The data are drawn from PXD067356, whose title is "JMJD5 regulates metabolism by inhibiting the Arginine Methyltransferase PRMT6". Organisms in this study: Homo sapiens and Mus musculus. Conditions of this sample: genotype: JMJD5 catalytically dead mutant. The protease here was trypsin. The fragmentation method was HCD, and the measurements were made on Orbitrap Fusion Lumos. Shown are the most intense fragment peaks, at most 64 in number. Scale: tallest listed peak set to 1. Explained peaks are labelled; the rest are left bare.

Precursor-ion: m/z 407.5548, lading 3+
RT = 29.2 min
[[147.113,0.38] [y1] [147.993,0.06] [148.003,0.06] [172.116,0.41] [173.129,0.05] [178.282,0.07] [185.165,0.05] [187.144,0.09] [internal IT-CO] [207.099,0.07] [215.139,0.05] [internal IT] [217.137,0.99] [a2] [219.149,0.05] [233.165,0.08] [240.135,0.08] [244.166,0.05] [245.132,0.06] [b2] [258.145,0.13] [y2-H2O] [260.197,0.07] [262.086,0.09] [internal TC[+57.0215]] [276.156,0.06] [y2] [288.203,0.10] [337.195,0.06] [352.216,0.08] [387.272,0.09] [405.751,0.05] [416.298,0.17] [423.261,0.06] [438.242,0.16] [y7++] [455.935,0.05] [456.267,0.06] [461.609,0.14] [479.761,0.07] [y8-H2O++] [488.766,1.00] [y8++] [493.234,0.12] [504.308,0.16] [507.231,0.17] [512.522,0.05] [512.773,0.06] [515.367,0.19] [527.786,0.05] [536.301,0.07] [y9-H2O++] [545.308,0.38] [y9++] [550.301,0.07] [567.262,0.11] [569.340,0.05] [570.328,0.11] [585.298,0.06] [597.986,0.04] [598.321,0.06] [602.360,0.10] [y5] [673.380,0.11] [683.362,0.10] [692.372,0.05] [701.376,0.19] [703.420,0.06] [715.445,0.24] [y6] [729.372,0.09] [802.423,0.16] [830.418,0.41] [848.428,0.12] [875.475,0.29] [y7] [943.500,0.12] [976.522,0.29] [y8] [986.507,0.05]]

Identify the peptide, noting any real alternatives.
MITC[+57.0215]IRGLEK
Probability: 99%
Alternatives: nothing close